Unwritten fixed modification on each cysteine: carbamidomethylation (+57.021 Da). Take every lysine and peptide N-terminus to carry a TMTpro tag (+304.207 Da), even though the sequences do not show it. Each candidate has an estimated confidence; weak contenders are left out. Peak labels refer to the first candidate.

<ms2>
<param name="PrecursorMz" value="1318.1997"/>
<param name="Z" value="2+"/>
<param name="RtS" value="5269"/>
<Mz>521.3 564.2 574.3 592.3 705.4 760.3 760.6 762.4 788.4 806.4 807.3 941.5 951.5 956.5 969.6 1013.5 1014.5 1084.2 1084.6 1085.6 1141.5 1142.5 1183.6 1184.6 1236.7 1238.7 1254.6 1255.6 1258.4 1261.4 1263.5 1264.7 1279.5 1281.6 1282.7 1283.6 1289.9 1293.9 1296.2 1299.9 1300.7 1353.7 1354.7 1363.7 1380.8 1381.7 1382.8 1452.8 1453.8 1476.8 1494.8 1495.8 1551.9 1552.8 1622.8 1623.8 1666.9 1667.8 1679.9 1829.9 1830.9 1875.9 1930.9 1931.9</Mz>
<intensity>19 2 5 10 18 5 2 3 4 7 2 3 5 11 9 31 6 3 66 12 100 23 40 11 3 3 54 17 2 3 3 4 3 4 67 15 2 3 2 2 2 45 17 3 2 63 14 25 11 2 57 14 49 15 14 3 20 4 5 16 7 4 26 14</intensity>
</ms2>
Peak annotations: 521.3 -> b2; 592.3 -> b3; 705.4 -> b4; 760.3 -> y7; 788.4 -> b5-H2O; 806.4 -> b5; 807.3 -> b5 isotope; 941.5 -> a6; 951.5 -> b6-H2O; 956.5 -> y9; 969.6 -> b6; 1013.5 -> y10; 1014.5 -> y10 isotope; 1084.6 -> b7 or y11; 1141.5 -> y12; 1142.5 -> y12 isotope; 1183.6 -> b8; 1184.6 -> b8 isotope; 1236.7 -> y13-H2O; 1254.6 -> y13; 1255.6 -> y13 isotope; 1264.7 -> b9-H2O; 1282.7 -> b9; 1283.6 -> b9 isotope; 1353.7 -> y14; 1354.7 -> y14 isotope; 1363.7 -> b10-H2O; 1381.7 -> b10; 1382.8 -> b10 isotope; 1452.8 -> y15; 1453.8 -> y15 isotope; 1476.8 -> b11-H2O; 1494.8 -> b11; 1495.8 -> b11 isotope; 1551.9 -> y16; 1552.8 -> y16 isotope; 1622.8 -> b13; 1623.8 -> b13 isotope; 1666.9 -> y17; 1667.8 -> y17 isotope; 1679.9 -> b14; 1829.9 -> y18; 1830.9 -> y18 isotope; 1875.9 -> b16; 1930.9 -> y19; 1931.9 -> y19 isotope
Candidate: TDAITYDVVVIGAGPVGENVADR
Est. probability: 99%
Mass error: +0.9 ppm
Explained intensity: 94%
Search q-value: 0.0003
Protein match: PF00070 family, FAD-dependent NAD(P)-disulfide oxidoreductase (KY5_7475, A0A291QM00)
Measured neutral mass: 2634.385 Da
Order not shown by the fragments: T1-D2, G12-A13, P15-V16, G17-R23

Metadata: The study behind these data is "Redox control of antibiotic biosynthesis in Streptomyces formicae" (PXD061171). The specimen is from Streptomyces formicae. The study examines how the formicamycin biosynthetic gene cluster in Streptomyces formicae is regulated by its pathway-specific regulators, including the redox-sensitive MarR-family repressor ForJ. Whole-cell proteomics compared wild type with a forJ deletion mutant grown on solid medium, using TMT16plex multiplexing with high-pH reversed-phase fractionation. Sample conditions: material: whole-cell biomass; medium: SFM agar; time: 5 days growth. Protease: trypsin. Instrument: Orbitrap Eclipse (fragmentation by CID). MS2 resolution: low (0.5 m/z tolerance).